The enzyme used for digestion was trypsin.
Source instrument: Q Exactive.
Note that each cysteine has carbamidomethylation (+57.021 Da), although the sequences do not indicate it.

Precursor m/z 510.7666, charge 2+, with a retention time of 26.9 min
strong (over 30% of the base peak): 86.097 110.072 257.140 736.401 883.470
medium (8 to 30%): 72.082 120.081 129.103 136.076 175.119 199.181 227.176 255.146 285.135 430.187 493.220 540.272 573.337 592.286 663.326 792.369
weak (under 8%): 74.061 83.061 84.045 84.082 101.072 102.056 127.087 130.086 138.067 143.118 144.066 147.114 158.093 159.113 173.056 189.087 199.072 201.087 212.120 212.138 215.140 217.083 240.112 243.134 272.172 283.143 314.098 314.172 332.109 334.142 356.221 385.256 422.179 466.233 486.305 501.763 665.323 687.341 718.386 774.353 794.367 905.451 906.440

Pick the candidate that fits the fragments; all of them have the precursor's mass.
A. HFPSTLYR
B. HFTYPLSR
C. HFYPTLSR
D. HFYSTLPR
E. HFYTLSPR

Choice D (HFYSTLPR). Matching b and y ions: 4 for A, 4 for B, 5 for C, 8 for D and 6 for E.

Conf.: confident, 99%
Matched peaks: 175.119: y1; 272.172: y2; 385.256: y3; 486.305: y4; 573.337: y5; 736.401: y6; 883.470: y7; 285.135: b2; 158.093: y1-17; 255.146: y2-17; 718.386: y6-18; 430.187: b3-18; 257.140: a2; 501.763: precursor-18^2; 189.087: ST internal; 215.140: TL internal; 74.061: imm T; 86.097: imm L/I; 110.072: imm H; 120.081: imm F; 136.076: imm Y